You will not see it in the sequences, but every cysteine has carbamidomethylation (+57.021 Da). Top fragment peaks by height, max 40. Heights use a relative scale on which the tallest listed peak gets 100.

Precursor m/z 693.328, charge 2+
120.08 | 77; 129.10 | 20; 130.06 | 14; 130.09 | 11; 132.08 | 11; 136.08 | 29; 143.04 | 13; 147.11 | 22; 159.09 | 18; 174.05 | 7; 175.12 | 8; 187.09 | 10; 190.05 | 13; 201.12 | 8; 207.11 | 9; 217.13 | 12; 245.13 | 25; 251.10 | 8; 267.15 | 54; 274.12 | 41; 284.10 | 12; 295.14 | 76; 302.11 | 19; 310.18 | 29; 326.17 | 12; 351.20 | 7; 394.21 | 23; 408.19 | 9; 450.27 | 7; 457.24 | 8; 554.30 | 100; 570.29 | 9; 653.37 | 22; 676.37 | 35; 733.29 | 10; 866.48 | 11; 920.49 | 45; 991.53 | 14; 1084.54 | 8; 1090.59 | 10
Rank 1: DWW(+31.99)NVVPFYK
Reliability: very likely, 90%
Molecular formula: C69H88N14O17
Calculated mass: 1384.6452 Da
Share of listed intensity explained: 55%
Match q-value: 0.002
Order not shown by the fragments: D1-W2, N4-V5
Assignments: 120.08 -> immonium F | 129.10 -> y_1-H2O | 130.09 -> y_1-NH3 | 136.08 -> immonium Y | 147.11 -> y_1 | 159.09 -> immonium W | 217.13 -> int. PF-CO | 245.13 -> int. PF | 274.12 -> a_2 | 284.10 -> b_2-H2O | 302.11 -> b_2 | 310.18 -> y_2 | 408.19 -> int. PFY | 457.24 -> y_3 | 554.30 -> y_4 | 653.37 -> y_5 | 733.29 -> b_5 | 866.48 -> y_7 | 1084.54 -> y_8

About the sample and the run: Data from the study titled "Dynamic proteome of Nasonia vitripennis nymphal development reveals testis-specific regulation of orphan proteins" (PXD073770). In terms of species, the sample is from Nasonia vitripennis. Enzyme used for proteolysis: trypsin. Acquired on Q Exactive HF.